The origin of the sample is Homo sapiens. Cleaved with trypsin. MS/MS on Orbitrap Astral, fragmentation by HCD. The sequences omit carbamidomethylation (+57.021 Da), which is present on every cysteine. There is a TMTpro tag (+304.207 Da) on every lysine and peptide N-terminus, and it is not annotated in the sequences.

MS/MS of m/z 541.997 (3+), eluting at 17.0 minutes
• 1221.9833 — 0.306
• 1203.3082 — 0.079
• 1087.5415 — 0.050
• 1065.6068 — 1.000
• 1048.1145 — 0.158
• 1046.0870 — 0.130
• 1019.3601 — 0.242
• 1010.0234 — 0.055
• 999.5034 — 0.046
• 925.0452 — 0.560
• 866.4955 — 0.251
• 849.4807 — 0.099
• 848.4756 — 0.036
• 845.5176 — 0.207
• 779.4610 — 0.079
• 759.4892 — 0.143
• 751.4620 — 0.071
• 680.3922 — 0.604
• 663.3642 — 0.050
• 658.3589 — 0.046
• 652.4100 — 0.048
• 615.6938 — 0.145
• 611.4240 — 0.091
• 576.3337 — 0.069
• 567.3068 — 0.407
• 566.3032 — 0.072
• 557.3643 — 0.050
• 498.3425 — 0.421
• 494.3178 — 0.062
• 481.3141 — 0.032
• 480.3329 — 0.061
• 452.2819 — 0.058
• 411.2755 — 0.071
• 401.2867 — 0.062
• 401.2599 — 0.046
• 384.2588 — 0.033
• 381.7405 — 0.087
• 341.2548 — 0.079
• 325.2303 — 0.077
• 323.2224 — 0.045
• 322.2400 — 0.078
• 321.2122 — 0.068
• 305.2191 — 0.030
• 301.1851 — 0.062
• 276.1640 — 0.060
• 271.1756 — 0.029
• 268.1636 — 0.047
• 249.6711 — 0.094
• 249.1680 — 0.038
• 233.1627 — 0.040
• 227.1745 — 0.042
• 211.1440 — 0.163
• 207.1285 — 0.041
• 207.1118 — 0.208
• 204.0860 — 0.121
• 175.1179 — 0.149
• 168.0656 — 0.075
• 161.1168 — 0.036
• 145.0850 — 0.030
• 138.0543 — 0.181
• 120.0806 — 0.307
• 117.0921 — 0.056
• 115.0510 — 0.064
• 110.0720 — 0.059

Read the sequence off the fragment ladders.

Precursor record: m/z 541.997 | charge 3+ | neutral mass 1622.969 Da.

y-ion ladder, read starting at the C-terminus, from H2O plus a proton (19.018):
y1 175.1179: +156.1001 = R
y3 401.2867: +226.1688 = tentatively L/I + L/I
y4 498.3425: +97.0558 = P
y5 611.4240: +113.0815 = L/I
y7 845.5176: +234.0936 = maybe A + Y, or F + S, or H + P; order not shown
Subtract the last y ion from the whole peptide (MH+): 778.46 = an unresolved gap

b ions: N-terminus first, starting mass one proton (1.007):
b1 452.2819: +451.2746 = F with the terminal +304.21
b2 567.3068: +115.0249 = D
b3 680.3922: +113.0854 = L/I
b4 779.4610: +99.0688 = V
b5 866.4955: +87.0345 = S

From b 866.4955, y 611.4240 and the neutral mass: 147.06 = F

From these steps alone: FDLVSFLP[226.1688 Da]R. Each L may be isoleucine.

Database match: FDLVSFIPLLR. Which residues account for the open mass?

226.1688 = LL (calculated 226.168)
Calculated mass 1622.972 Da; observed 1622.969 Da.

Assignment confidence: high
Labelled peaks:
120.0806	immonium F
175.1179	y1
249.6711	y4++
271.1756	y2-NH3
384.2588	y3-NH3
401.2867	y3
452.2819	b1
481.3141	y4-NH3
498.3425	y4
567.3068	b2
611.4240	y5
652.4100	a3
680.3922	b3
751.4620	a4
779.4610	b4
845.5176	y7
848.4756	b5-H2O
866.4955	b5